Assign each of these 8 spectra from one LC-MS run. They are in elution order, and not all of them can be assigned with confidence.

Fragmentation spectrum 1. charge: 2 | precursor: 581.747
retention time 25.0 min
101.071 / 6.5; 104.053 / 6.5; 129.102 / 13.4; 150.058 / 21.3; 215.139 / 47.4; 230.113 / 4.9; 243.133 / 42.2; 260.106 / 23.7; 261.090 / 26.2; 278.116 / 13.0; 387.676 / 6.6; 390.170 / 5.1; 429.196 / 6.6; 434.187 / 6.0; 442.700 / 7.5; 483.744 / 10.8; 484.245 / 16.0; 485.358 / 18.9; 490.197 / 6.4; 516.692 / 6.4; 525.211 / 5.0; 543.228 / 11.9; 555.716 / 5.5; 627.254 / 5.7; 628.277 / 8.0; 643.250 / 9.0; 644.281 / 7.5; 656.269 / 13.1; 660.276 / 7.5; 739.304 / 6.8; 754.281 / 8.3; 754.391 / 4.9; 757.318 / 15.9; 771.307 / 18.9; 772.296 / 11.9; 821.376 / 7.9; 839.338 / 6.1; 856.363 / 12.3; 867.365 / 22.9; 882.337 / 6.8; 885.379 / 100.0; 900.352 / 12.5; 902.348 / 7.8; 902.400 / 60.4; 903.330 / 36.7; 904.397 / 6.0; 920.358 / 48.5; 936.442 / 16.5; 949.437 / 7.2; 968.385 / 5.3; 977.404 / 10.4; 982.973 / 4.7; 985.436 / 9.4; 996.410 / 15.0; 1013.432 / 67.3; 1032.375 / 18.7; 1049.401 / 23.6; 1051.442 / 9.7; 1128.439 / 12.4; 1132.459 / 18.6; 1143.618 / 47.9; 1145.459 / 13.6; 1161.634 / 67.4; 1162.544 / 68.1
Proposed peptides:
1) LEM(+15.99)EHTQQM | 85%
2) LEMEH(+15.99)TQQM | 15%
Same sequence; the site is what is uncertain.
Chemical formula: C46H75N13O18S2
Source protein: Dysbindin (DTNBP1, Q96EV8)
Precursor neutral mass: 1161.479 Da
Fragment annotation (best match):
- 150.06: y1+
- 278.12: y2+
- 644.28: y5+
- 920.36: y7+
- 1049.40: y8+
- 243.13: b2+
- 390.17: b3+
- 656.27: b5+
- 757.32: b6+
- 885.38: b7+
- 1013.43: b8+
- 260.11: y2-H2O+
- 261.09: y2-NH3+
- 490.20: y4-NH3+
- 627.25: y5-NH3+
- 856.36: y7-CH4SO+
- 902.35: y7-H2O+
- 903.33: y7-NH3+
- 1032.38: y8-NH3+
- 516.69: y8-NH3++
- 739.30: b6-H2O+
- 821.38: b7-CH4SO+
- 867.37: b7-H2O+
- 434.19: b7-H2O++
- 949.44: b8-CH4SO+
- 996.41: b8-NH3+
- 215.14: a2+
- 628.28: a5+
- 985.44: a8+
- 230.11: TQ internal
- 101.07: Imm-Q
- 104.05: Imm-M

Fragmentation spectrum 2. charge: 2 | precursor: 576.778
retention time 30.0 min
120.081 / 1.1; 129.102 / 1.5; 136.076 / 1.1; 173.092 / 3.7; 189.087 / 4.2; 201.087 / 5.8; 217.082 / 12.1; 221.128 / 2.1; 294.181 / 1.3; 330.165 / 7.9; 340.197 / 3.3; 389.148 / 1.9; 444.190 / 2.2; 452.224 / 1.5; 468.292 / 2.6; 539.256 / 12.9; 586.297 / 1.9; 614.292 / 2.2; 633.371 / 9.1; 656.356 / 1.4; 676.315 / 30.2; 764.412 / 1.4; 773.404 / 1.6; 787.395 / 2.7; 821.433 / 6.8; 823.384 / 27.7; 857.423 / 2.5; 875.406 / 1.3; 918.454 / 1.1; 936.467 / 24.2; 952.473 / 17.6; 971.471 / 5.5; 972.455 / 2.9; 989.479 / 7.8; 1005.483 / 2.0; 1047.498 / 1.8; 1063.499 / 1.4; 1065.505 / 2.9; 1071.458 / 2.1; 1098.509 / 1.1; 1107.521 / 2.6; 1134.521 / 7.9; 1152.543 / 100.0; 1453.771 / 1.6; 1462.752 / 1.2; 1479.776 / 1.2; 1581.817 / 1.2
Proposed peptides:
1) AEMGMPNKKF | 90%
Chemical formula: C50H81N13O14S2
Source protein: Centriolar coiled-coil protein of 110 kDa (CCP110, O43303)
Precursor neutral mass: 1151.541 Da
Fragment annotation:
- 294.18: y2+
- 633.37: y5+
- 764.41: y6+
- 821.43: y7+
- 952.47: y8+
- 201.09: b2+
- 389.15: b4+
- 1063.50: y9-H2O+
- 173.09: a2+
- 120.08: Imm-F

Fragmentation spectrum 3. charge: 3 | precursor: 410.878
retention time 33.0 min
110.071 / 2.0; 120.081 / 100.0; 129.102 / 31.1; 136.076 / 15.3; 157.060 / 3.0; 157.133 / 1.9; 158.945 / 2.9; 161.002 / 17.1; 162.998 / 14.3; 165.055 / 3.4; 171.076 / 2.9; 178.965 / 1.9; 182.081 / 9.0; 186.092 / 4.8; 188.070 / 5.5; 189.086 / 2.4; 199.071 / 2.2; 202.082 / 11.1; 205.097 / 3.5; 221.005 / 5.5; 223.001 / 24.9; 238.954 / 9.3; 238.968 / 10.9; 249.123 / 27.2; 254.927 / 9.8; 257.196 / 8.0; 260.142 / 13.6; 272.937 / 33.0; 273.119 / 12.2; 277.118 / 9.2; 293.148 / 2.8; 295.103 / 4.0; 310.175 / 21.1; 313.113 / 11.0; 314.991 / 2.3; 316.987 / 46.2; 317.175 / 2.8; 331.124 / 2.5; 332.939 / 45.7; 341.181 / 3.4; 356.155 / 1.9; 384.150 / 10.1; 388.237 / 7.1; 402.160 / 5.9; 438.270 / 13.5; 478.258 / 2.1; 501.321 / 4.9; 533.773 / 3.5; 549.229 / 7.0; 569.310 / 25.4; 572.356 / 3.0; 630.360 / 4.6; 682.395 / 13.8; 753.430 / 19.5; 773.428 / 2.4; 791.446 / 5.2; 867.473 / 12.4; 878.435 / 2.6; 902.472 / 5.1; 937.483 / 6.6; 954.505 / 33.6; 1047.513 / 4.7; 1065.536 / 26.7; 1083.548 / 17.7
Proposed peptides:
1) FESNAIMKKY | 99%
Chemical formula: C56H87N13O16S
Source protein: Serine/threonine-protein kinase ATR (ATR, Q13535)
Precursor neutral mass: 1229.612 Da
Fragment annotation:
- 182.08: y1+
- 310.18: y2+
- 438.27: y3+
- 569.31: y4+
- 682.40: y5+
- 753.43: y6+
- 867.47: y7+
- 954.51: y8+
- 1083.55: y9+
- 277.12: b2+
- 549.23: b5+
- 293.15: y2-NH3+
- 937.48: y8-NH3+
- 1065.54: y9-H2O+
- 249.12: a2+
- 202.08: SN internal
- 257.20: KK internal
- 260.14: MK internal
- 273.12: SNA internal
- 313.11: ESN-H2O internal
- 331.12: ESN internal
- 388.24: MKK internal
- 402.16: ESNA internal
- 501.32: IMKK internal
- 120.08: Imm-F
- 136.08: Imm-Y

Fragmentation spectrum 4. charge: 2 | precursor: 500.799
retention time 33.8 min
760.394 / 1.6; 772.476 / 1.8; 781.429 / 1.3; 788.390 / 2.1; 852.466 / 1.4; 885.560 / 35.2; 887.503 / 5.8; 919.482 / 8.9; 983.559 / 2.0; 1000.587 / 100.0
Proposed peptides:
1) DTRVRVAAL | 60%
Precursor neutral mass: 999.583 Da
Fragment annotation:
- 885.56: y8+
- 781.43: b7-NH3+
- 852.47: b8-NH3+
- 1000.59: parent+

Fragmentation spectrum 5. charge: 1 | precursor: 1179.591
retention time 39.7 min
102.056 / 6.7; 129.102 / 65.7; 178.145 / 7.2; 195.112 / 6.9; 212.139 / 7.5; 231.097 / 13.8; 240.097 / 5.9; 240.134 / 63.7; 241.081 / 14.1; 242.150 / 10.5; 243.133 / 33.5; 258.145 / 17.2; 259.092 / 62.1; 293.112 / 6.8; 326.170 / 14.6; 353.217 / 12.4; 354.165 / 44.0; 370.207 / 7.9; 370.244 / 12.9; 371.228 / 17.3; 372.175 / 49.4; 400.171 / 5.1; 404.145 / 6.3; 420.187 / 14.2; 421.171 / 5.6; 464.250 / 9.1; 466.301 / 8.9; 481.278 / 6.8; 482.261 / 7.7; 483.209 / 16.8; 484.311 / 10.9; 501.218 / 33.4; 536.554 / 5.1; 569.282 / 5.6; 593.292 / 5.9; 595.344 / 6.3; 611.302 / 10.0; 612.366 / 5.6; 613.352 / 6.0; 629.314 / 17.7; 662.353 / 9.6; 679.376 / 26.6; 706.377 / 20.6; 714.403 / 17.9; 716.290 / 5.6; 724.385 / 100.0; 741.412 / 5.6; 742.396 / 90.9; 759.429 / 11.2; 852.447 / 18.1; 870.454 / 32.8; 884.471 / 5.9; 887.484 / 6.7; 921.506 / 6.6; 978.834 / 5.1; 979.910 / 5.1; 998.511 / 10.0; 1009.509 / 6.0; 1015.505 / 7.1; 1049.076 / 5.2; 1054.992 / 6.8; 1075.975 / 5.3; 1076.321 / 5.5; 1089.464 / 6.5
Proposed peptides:
1) EELEKLQQY | 99%
Chemical formula: C52H82N12O19
Source protein: Targeting protein for Xklp2 (TPX2, Q9ULW0)
Precursor neutral mass: 1178.584 Da
Fragment annotation:
- 679.38: y5+
- 921.51: y7+
- 259.09: b2+
- 372.18: b3+
- 501.22: b4+
- 629.31: b5+
- 742.40: b6+
- 870.45: b7+
- 998.51: b8+
- 420.19: y3-H2O+
- 662.35: y5-NH3+
- 483.21: b4-H2O+
- 611.30: b5-H2O+
- 724.39: b6-H2O+
- 852.45: b7-H2O+
- 102.06: a1+
- 231.10: a2+
- 714.40: a6+
- 240.13: EK-H2O internal
- 242.15: LQ internal
- 243.13: EL internal
- 258.15: EK internal
- 353.22: LEK-H2O internal
- 370.21: LQQ internal
- 370.24: KLQ internal
- 371.23: LEK internal
- 484.31: LEKL internal

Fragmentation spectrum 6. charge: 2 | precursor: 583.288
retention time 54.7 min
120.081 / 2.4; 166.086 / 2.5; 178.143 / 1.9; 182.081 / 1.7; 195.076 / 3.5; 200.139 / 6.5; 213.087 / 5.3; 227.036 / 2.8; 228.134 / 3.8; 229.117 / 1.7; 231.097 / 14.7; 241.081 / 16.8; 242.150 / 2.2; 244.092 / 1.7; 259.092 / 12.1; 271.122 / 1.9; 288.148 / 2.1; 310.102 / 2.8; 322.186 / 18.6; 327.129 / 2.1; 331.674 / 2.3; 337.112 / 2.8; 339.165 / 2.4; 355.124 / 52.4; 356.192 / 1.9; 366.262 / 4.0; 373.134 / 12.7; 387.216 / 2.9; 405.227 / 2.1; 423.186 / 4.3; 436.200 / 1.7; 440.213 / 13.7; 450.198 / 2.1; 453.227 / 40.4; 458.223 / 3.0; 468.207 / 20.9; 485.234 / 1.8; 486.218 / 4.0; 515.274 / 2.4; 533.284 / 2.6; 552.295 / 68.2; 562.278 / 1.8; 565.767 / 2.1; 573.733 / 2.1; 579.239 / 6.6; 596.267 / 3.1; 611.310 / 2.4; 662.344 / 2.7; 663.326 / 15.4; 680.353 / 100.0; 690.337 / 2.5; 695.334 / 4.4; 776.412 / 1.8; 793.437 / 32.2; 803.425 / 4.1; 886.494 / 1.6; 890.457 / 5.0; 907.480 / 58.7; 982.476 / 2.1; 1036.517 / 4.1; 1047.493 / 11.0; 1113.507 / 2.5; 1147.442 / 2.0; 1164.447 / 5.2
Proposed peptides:
1) EENLQVMRF | 99%
Chemical formula: C50H80N14O16S
Source protein: Kinesin-like protein KIF23 (KIF23, Q02241)
Precursor neutral mass: 1164.561 Da
Fragment annotation:
- 166.09: y1+
- 322.19: y2+
- 453.23: y3+
- 552.30: y4+
- 680.35: y5+
- 793.44: y6+
- 907.48: y7+
- 1036.52: y8+
- 259.09: b2+
- 373.13: b3+
- 486.22: b4+
- 436.20: y3-NH3+
- 663.33: y5-NH3+
- 776.41: y6-NH3+
- 890.46: y7-NH3+
- 241.08: b2-H2O+
- 355.12: b3-H2O+
- 468.21: b4-H2O+
- 596.27: b5-H2O+
- 695.33: b6-H2O+
- 982.48: b8-H2O+
- 231.10: a2+
- 458.22: a4+
- 200.14: NL-CO internal
- 228.13: NL internal
- 242.15: LQ internal
- 244.09: EN internal
- 288.15: MR internal
- 356.19: NLQ internal
- 387.22: VMR internal
- 485.23: ENLQ internal
- 515.27: QVMR internal
- 120.08: Imm-F

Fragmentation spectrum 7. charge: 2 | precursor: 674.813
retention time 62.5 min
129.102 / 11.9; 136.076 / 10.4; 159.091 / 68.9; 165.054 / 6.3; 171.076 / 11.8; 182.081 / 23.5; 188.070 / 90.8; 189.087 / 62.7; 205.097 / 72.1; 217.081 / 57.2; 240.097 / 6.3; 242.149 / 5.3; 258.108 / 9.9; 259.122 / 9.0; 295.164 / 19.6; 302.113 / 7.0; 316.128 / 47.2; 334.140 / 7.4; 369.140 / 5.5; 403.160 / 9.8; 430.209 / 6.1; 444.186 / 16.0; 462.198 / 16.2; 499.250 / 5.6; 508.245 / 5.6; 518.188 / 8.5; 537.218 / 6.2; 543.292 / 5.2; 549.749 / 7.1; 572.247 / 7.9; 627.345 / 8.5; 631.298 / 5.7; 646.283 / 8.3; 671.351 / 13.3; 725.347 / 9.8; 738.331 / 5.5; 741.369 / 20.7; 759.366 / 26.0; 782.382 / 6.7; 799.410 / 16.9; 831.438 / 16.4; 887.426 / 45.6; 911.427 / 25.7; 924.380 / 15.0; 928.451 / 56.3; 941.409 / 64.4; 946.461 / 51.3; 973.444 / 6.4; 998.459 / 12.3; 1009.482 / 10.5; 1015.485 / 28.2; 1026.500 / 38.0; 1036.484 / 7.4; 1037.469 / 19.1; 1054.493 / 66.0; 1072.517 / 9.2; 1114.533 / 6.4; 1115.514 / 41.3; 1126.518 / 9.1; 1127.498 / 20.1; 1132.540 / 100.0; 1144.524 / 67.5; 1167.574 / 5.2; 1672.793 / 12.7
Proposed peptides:
1) SEWDKLQQEW | 99%
Chemical formula: C61H85N15O20
Source protein: Dynein axonemal heavy chain 6 (DNAH6, Q9C0G6)
Precursor neutral mass: 1347.611 Da
Fragment annotation:
- 205.10: y1+
- 334.14: y2+
- 462.20: y3+
- 831.44: y6+
- 946.46: y7+
- 1132.54: y8+
- 631.30: y9++
- 217.08: b2+
- 403.16: b3+
- 518.19: b4+
- 646.28: b5+
- 759.37: b6+
- 887.43: b7+
- 1015.49: b8+
- 508.25: b8++
- 1144.52: b9+
- 316.13: y2-H2O+
- 444.19: y3-H2O+
- 572.25: y4-H2O+
- 928.45: y7-H2O+
- 1114.53: y8-H2O+
- 1115.51: y8-NH3+
- 998.46: b8-NH3+
- 1126.52: b9-H2O+
- 1127.50: b9-NH3+
- 189.09: a2+
- 240.10: QE-H2O internal
- 242.15: LQ internal
- 258.11: QE internal
- 302.11: WD internal
- 430.21: WDK internal
- 499.25: LQQE internal
- 543.29: WDKL internal
- 159.09: Imm-W

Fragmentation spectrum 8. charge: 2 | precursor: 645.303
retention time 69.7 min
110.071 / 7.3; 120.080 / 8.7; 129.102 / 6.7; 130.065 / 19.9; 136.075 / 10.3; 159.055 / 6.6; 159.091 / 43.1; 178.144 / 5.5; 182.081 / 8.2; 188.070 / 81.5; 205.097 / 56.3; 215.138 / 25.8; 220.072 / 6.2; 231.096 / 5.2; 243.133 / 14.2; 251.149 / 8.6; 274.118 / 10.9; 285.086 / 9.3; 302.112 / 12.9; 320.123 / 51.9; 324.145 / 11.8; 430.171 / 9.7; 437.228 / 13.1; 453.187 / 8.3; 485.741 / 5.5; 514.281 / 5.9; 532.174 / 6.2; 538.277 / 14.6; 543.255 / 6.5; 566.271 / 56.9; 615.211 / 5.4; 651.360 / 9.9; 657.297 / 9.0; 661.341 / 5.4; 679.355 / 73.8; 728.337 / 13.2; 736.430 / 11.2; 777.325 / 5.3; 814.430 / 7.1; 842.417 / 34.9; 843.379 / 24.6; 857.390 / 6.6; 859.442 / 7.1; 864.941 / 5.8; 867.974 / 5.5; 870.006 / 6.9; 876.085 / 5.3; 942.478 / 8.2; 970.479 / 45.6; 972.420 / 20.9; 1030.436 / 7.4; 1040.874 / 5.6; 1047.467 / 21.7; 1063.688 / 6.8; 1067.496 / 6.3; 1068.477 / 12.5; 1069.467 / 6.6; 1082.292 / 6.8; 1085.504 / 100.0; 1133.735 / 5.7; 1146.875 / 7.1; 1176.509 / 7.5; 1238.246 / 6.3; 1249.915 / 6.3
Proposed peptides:
1) IEWHIYQDW | 99%
Chemical formula: C63H80N14O16
Source protein: Deoxyguanosine kinase, mitochondrial (DGUOK, Q16854)
Precursor neutral mass: 1288.591 Da
Fragment annotation:
- 205.10: y1+
- 320.12: y2+
- 1047.47: y7+
- 1176.51: y8+
- 243.13: b2+
- 566.27: b4+
- 679.36: b5+
- 842.42: b6+
- 970.48: b7+
- 485.74: b7++
- 1085.50: b8+
- 543.26: b8++
- 302.11: y2-H2O+
- 430.17: y3-H2O+
- 843.38: y6-H2O+
- 1030.44: y7-NH3+
- 661.34: b5-H2O+
- 1067.50: b8-H2O+
- 1068.48: b8-NH3+
- 215.14: a2+
- 538.28: a4+
- 651.36: a5+
- 942.48: a7+
- 251.15: HI internal
- 324.15: WH internal
- 437.23: WHI internal
- 453.19: EWH internal
- 110.07: Imm-H
- 136.08: Imm-Y
- 159.09: Imm-W

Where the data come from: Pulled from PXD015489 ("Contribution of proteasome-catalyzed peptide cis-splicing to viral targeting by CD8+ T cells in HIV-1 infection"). Sample species: Homo sapiens. The study asks whether proteasome-catalyzed peptide cis-splicing generates HLA class I-bound HIV-1 epitopes on infected cells. HLA-I peptides were immunoprecipitated from HIV-1-infected and uninfected human cell lines (C8166 T cells and CD4.221 single HLA allele transfectants) and sequenced de novo by LC-MS/MS to find spliced viral peptides. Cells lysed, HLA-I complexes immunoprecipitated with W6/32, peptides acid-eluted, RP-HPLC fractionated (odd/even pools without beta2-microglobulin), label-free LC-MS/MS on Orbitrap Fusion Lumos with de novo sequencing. Sample details: strain: C8166; material: T cell line cells; treatment: HIV-1 IIIB infection; extract: HLA class I-bound peptides (W6/32 immunoprecipitation). Undigested sample; no protease applied. The spectra were recorded on Orbitrap Fusion Lumos.